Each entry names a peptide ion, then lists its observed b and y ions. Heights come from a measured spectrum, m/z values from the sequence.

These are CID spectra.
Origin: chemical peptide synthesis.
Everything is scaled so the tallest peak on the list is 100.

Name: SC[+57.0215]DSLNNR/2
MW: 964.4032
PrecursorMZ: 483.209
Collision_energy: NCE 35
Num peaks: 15
175.119 3 y1
248.070 32 b2
258.648 2 y4++
289.162 7 y2
359.678 1 y6++
363.097 17 b3
403.205 28 y3
439.693 14 y7++
450.129 10 b4
516.289 15 y4
563.213 7 b5
603.321 32 y5
677.256 3 b6
718.348 100 y6
791.299 2 b7

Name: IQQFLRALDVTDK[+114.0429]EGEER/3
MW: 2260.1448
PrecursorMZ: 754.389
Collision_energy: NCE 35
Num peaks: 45
242.150 10 b2
304.162 16 y2
310.138 2 y5++
370.208 5 b3
393.735 2 b6++
429.253 5 b7++
431.207 11 y6++
433.204 2 y3
485.795 6 b8++
488.720 9 y7++
490.226 29 y4
517.277 3 b4
539.244 17 y8++
543.309 14 b9++
588.778 43 y9++
592.843 10 b10++
619.268 34 y5
630.361 15 b5
643.367 7 b11++
646.292 9 y10++
700.880 9 b12++
702.834 7 y11++
738.352 5 y12++
786.462 9 b6
816.403 11 y13++
821.949 11 b13++
857.499 8 b7
861.406 24 y6
872.945 7 y14++
886.471 17 b14++
914.981 6 b15++
946.479 22 y15++
970.583 21 b8
976.433 31 y7
979.503 15 b16++
1010.508 100 y16++
1044.024 8 b17++
1074.538 7 y17++
1077.481 23 y8
1085.610 38 b9
1176.549 6 y9
1184.679 20 b10
1285.726 8 b11
1291.576 7 y10
1400.753 5 b12

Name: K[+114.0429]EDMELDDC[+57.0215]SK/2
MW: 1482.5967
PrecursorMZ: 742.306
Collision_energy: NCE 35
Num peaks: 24
234.145 2 y2
372.188 19 b2
374.153 1 b5++
394.175 30 y3
430.695 2 b6++
487.215 20 b3
488.208 3 b7++
509.202 59 y4
545.721 1 b8++
618.255 18 b4
624.229 48 y5
625.737 8 b9++
669.253 2 b10++
737.313 4 y6
747.298 2 b5
860.382 25 b6
866.356 40 y7
975.409 25 b7
997.396 42 y8
1090.436 17 b8
1112.423 100 y9
1241.466 11 y10
1250.466 7 b9
1337.498 6 b10

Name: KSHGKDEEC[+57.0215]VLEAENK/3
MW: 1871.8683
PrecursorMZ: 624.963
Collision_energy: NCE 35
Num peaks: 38
216.134 3 b2
231.121 2 y4++
261.156 14 y2
327.172 1 b6++
352.185 2 y6++
353.193 6 b3
390.198 3 y3
391.693 3 b7++
401.719 2 y7++
410.215 3 b4
456.215 8 b8++
461.235 24 y4
481.734 5 y8++
536.230 24 b9++
538.310 8 b5
546.255 9 y9++
585.764 37 b10++
590.278 35 y5
610.777 10 y10++
642.306 23 b11++
653.337 5 b6
703.362 66 y6
706.827 16 b12++
732.338 3 y12++
742.346 19 b13++
760.849 13 y13++
782.379 6 b7
802.430 19 y7
806.867 40 b14++
829.378 50 y14++
863.889 15 b15++
872.894 100 y15++
911.422 7 b8
962.461 11 y8
1071.452 3 b9
1170.521 2 b10
1220.546 2 y10
1335.573 1 y11

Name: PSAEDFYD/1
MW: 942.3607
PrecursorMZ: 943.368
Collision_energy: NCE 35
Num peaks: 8
297.108 1 y2
385.172 35 b4
500.199 68 b5
647.267 64 b6
688.246 5 y5
759.283 9 y6
810.330 100 b7
846.315 6 y7

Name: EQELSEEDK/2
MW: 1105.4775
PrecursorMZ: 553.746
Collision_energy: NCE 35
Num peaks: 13
258.108 2 b2
262.140 7 y2
387.151 9 b3
391.182 13 y3
425.195 3 y7++
489.225 6 y8++
500.235 7 b4
520.225 30 y4
587.267 1 b5
607.257 100 y5
720.341 23 y6
849.384 15 y7
960.379 3 b8

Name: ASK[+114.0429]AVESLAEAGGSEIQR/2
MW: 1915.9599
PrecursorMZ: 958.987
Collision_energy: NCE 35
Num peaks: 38
303.178 4 y2
401.214 7 b3
416.262 11 y3
472.251 8 b4
473.733 2 y9++
545.304 11 y4
565.794 2 y11++
571.320 20 b5
586.301 2 b11++
632.336 12 y5
643.323 2 b13++
689.358 33 y6
700.362 20 b6
746.379 100 y7
751.360 2 b15++
758.884 1 y15++
787.394 10 b7
817.416 86 y8
871.931 3 b17++
879.953 7 y16++
900.479 38 b8
923.469 5 y17++
946.459 46 y9
971.516 15 b9
1017.496 84 y10
1100.558 37 b10
1130.580 24 y11
1171.595 47 b11
1217.612 49 y12
1228.617 15 b12
1285.638 8 b13
1346.655 46 y13
1372.670 5 b14
1445.723 22 y14
1501.713 4 b15
1516.760 16 y15
1614.797 7 b16
1742.856 7 b17

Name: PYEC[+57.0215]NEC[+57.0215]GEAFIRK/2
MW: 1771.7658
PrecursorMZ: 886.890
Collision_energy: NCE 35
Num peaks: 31
261.123 9 b2
303.214 19 y2
390.166 25 b3
416.298 18 y3
490.753 2 y8++
550.197 22 b4
555.274 1 y9++
563.366 42 y4
612.296 4 y10++
634.404 86 y5
664.240 13 b5
692.311 52 y11++
756.832 90 y12++
763.446 16 y6
793.282 38 b6
813.837 68 b13++
820.468 69 y7
838.364 66 y13++
953.313 12 b7
980.498 100 y8
1010.334 3 b8
1109.541 44 y9
1139.377 27 b9
1210.414 21 b10
1223.584 45 y10
1357.482 11 b11
1383.614 63 y11
1470.566 15 b12
1512.657 34 y12
1626.667 3 b13
1675.720 5 y13

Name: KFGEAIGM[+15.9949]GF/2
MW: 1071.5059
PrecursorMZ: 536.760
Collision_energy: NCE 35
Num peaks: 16
166.086 5 y1
223.108 16 y2
276.171 3 b2
333.192 2 b3
370.143 6 y3
425.710 3 b8++
427.165 58 y4
454.221 10 b9++
462.235 14 b4
611.286 14 y6
646.356 100 b6
703.377 6 b7
740.328 2 y7
797.350 7 y8
850.413 31 b8
907.434 10 b9

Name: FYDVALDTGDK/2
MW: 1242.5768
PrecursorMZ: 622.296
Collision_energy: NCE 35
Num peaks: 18
311.139 20 b2
319.161 3 y3
420.209 9 y4
426.166 34 b3
525.234 24 b4
535.236 28 y5
548.761 1 y10++
596.271 21 b5
648.320 39 y6
709.356 16 b6
719.357 78 y7
818.425 27 y8
824.383 7 b7
925.430 3 b8
933.452 100 y9
982.452 1 b9
1096.516 4 y10
1097.479 3 b10

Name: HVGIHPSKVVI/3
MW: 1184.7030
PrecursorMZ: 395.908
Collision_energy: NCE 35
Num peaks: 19
132.102 6 y1
231.170 4 y2
237.135 12 b2
272.653 29 b5++
273.186 2 y5++
294.156 2 b3
321.713 100 y6++
330.239 4 y3
390.242 36 y7++
407.240 17 b4
428.743 5 b8++
446.784 1 y8++
475.295 20 y9++
478.277 8 b9++
524.829 13 y10++
527.811 38 b10++
544.299 42 b5
545.366 14 y5
642.419 25 y6